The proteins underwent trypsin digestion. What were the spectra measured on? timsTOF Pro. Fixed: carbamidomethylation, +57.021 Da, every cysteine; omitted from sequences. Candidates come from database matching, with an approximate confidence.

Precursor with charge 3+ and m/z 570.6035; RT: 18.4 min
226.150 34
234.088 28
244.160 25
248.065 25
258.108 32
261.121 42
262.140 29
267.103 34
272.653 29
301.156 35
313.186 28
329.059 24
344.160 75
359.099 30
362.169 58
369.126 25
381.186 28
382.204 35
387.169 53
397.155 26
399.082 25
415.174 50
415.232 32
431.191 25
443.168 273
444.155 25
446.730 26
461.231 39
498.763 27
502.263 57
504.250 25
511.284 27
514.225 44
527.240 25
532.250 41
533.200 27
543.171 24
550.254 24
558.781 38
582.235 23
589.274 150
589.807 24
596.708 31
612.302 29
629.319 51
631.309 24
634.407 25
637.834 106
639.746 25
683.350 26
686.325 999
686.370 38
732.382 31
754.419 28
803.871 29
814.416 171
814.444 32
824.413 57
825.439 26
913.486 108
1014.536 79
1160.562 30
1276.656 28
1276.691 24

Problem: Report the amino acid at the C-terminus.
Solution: Lysine, i.e. K.

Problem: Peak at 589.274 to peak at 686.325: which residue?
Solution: The gap amounts to 97.051; the matching residue is proline (P) at residue mass 97.053.

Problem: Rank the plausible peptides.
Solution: SCTSPYTVKPGQCPK 99%

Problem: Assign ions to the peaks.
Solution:
686.33 → y(6)
443.17 → int. PGQC
814.42 → y(7)
589.27 → y(5)
913.49 → y(8)
637.83 → y(11)^2
1014.54 → y(9)
344.16 → int. PYT-18
362.17 → int. PYT
387.17 → y(3)-17
629.32 → y(11)-17^2
261.12 → int. PY
532.25 → y(4)
1160.56 → y(10)-17
533.20 → b(5)
498.76 → y(9)-18^2
244.16 → y(2)
248.07 → b(2)

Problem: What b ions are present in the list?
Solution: b2 and b5.

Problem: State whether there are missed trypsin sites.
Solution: Zero.

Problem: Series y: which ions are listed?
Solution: y2, y4, y5, y6, y7, y8, y9 and y11.